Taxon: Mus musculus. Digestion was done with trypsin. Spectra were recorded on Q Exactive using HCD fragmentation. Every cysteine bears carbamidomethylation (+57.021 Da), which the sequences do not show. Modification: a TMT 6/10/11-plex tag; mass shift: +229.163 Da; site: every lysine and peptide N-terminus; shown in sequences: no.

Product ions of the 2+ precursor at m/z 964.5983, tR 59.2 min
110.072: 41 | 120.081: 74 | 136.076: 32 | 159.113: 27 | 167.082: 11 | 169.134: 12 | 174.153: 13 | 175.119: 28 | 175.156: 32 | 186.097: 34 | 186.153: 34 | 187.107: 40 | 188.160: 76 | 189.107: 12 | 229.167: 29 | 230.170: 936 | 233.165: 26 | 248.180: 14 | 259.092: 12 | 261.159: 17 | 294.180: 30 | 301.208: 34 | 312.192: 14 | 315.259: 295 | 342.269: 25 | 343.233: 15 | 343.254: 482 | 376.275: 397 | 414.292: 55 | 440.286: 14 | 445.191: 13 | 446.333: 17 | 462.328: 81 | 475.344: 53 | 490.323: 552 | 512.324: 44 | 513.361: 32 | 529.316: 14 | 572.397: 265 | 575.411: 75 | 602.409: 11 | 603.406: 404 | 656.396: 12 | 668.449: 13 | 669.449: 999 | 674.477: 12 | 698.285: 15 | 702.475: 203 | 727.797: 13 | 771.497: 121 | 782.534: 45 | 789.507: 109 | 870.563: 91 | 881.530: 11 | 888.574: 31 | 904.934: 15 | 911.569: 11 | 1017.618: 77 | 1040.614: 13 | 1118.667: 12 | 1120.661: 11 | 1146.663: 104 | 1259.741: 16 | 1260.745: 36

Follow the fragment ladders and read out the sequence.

Taking the precursor at m/z 964.5983 with its charge of 2+, we get a neutral mass of 1927.182 Da.

y ions read from the C-terminal end; the starting point is water plus a proton (19.018):
y1 376.275: +357.257 = K(+229.16)
y2 475.344: +99.069 = V
y3 572.397: +97.053 = P
y4 669.449: +97.052 = P
y5 782.534: +113.085 = L/I
y6 911.569: +129.035 = E
y7 1040.614: +129.045 = E
The whole peptide (MH+) lies 887.58 above the last y ion, matching a gap, left open

In the b series, reading runs from the N-terminus and begins at a proton (1.007):
b1 343.254: +342.247 = L/I with the terminal +229.16
b2 490.323: +147.069 = F
b3 603.406: +113.083 = L/I
b4 702.475: +99.069 = V
b5 789.507: +87.032 = S
b6 888.574: +99.067 = V
b7 1017.618: +129.044 = E
b8 1146.663: +129.045 = E
b9 1259.741: +113.078 = L/I

The peptide matched here is IFIVSVEELPPVK; its mass is calculated as 1927.180 Da. Telling L from I takes more than these masses.

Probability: 0.99
Assigned peaks: 120.081 immonium F; 159.113 int VS-CO; 187.107 int VS; 230.170 intact tag; 233.165 int FI-CO; 259.092 int EE; 261.159 int FI; 294.180 int PPV; 315.259 a1; 343.254 b1; 376.275 y1; 445.191 int SVEE; 462.328 a2; 475.344 y2; 490.323 b2; 572.397 y3; 575.411 a3; 603.406 b3; 669.449 y4; 674.477 a4; 702.475 b4; 771.497 b5-H2O; 782.534 y5; 789.507 b5; 870.563 b6-H2O; 888.574 b6; 911.569 y6; 1017.618 b7; 1040.614 y7; 1118.667 a8; 1146.663 b8; 1259.741 b9